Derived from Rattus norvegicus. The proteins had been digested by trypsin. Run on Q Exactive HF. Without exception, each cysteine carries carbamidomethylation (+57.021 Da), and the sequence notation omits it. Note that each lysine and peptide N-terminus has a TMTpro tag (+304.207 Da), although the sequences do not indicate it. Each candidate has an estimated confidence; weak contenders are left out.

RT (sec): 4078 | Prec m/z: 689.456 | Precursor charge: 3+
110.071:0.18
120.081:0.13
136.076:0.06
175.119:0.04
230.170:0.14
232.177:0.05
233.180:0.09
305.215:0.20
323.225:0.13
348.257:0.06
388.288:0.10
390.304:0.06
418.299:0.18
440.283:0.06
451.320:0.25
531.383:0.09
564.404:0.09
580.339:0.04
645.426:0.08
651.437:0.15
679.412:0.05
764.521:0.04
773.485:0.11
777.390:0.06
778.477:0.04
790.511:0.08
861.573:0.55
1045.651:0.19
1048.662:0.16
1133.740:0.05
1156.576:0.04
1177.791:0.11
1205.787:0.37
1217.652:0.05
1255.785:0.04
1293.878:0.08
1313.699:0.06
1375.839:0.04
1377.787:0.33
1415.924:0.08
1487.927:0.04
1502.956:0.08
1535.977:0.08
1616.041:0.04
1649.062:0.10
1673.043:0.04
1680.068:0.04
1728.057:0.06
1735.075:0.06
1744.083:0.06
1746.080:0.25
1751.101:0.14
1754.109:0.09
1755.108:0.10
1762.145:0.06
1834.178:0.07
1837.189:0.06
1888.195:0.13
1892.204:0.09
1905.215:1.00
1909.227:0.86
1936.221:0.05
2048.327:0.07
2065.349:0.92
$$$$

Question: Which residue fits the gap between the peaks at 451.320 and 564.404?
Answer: The gap equals 113.084 and corresponds to leucine or isoleucine (L/I), which has a residue mass of 113.084.

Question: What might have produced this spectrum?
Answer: LLNQKPLSLK
Certainty: 99%

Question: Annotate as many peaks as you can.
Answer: 305.215 [tag ion], 390.304 [a1], 418.299 [b1], 451.320 [y1], 531.383 [b2], 564.404 [y2], 645.426 [b3], 651.437 [y3], 764.521 [y4], 773.485 [b4], 861.573 [y5], 1177.791 [a5], 1205.787 [b5], 1293.878 [y6], 1415.924 [b7], 1502.956 [b8], 1535.977 [y8], 1616.041 [b9], 1649.062 [y9]

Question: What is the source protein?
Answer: E3 ubiquitin-protein ligase LRSAM1 (Lrsam1, A0A8I6AEY5), residues 555 to 564.